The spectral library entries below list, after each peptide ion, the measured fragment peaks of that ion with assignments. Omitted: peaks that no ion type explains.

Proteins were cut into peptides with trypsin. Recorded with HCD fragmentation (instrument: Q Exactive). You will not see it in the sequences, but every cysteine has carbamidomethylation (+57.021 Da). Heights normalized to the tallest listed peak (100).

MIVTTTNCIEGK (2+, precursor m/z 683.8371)
129.102(15) "y1-H2O"
130.086(4) "y1-NH3"
147.113(9) "y1"
173.128(7) "internal VT-CO"
183.113(5) "internal VT-H2O"
185.164(5) "internal IV-CO"
201.123(10) "internal VT"
204.134(7) "y2"
213.160(4) "internal IV"
217.137(100) "a2"
245.131(42) "b2"
315.166(5) "y3-H2O"
333.177(6) "y3"
344.199(4) "b3"
446.259(4) "y4"
606.290(4) "y5"
720.332(5) "y6"
821.380(7) "y7"
922.428(12) "y8"
1023.476(22) "y9"
1122.544(21) "y10"
Confidence: confident, 99%

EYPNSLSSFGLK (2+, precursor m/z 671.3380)
120.081(70) "immonium F"
129.103(64) "y1-H2O"
130.086(25) "y1-NH3"
136.076(77) "immonium Y"
147.113(55) "y1"
171.113(16) "internal GL"
183.113(17) "internal SL-H2O"
184.107(17) "internal PN-CO"
201.123(24) "internal SL"
212.103(49) "internal PN"
265.118(100) "a2"
281.124(24) "internal PNS-H2O"
299.135(18) "internal PNS"
317.219(17) "y3"
525.286(15) "y10²⁺"
551.320(20) "y5"
638.350(62) "y6"
751.438(22) "y7"
838.467(52) "y8"
952.507(54) "y9"
1049.566(45) "y10"
Confidence: confident, 99%

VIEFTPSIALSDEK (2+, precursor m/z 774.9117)
120.081(10) "immonium F"
129.103(4) "y1-H2O"
147.113(3) "y1"
167.081(4) "internal PS-H2O"
185.093(4) "internal PS"
185.165(100) "a2"
201.124(4) "internal SI"
213.160(53) "b2"
215.139(5) "internal IE-CO"
231.114(9) "internal FT-H2O"
243.134(14) "internal IE"
249.124(16) "internal FT"
258.146(6) "y2-H2O"
259.109(7) "internal EF-H2O"
276.157(10) "y2"
277.119(8) "internal EF"
280.167(7) "internal PSI-H2O"
298.177(7) "internal PSI"
342.203(25) "b3"
360.156(16) "internal EFT-H2O"
369.215(13) "internal PSIA"
378.166(6) "internal EFT"
391.180(4) "y3"
478.216(19) "y4"
480.259(5) "y9²⁺"
482.300(5) "internal PSIAL"
591.300(17) "y5"
662.337(23) "y6"
862.451(7) "y8"
941.498(4) "y9-H2O"
959.506(82) "y9"
1060.554(21) "y10"
1207.624(17) "y11"
1318.660(4) "y12-H2O"
1336.666(15) "y12"
Confidence: confident, 99%

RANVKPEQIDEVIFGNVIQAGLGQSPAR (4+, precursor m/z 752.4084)
120.081(61) "immonium F"
172.072(8) "internal GN"
175.119(13) "y1"
200.102(8) "internal QA"
205.097(8) "internal FG"
242.150(17) "internal QI"
271.140(7) "y5-NH3²⁺"
319.140(28) "internal FGN"
326.183(10) "y3-NH3"
343.209(21) "y3"
355.161(12) "internal PEQ"
413.263(8) "a4"
418.209(9) "internal FGNV"
430.241(31) "y4"
441.257(35) "b4"
483.761(7) "y10-H2O²⁺"
558.300(16) "y5"
569.352(25) "b5"
576.313(9) "b10²⁺"
583.272(7) "internal PEQID"
615.321(93) "y6"
637.342(17) "b17³⁺"
640.833(19) "b11²⁺"
690.368(49) "b12²⁺"
728.404(22) "y7"
746.909(39) "b13²⁺"
785.427(100) "y8"
820.443(9) "b14²⁺"
856.463(71) "y9"
905.976(37) "b16²⁺"
955.508(24) "b17²⁺"
967.497(21) "y10-NH3"
984.521(93) "y10"
1097.606(33) "y11"
1379.728(7) "b12"
Confidence: confident, 99%

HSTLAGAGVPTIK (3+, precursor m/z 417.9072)
129.066(8) "internal AG"
129.103(63) "y1-H2O"
130.087(27) "y1-NH3"
147.113(41) "y1"
171.113(14) "internal PT-CO"
181.097(31) "internal PT-H2O"
199.108(20) "internal PT"
207.089(15) "b2-H2O"
225.099(22) "b2"
229.653(9) "y4²⁺"
260.198(33) "y2"
294.182(19) "internal PTI-H2O"
308.136(15) "b3-H2O"
312.192(8) "internal PTI"
326.146(12) "b3"
361.245(13) "y3"
411.234(8) "a4"
421.221(13) "b4-H2O"
439.231(32) "b4"
440.287(22) "y4-H2O"
458.298(100) "y4"
510.268(10) "b5"
549.282(12) "b6-H2O"
567.290(33) "b6"
614.388(32) "y6"
695.349(16) "b8"
742.443(8) "y8"
Confidence: confident, 99%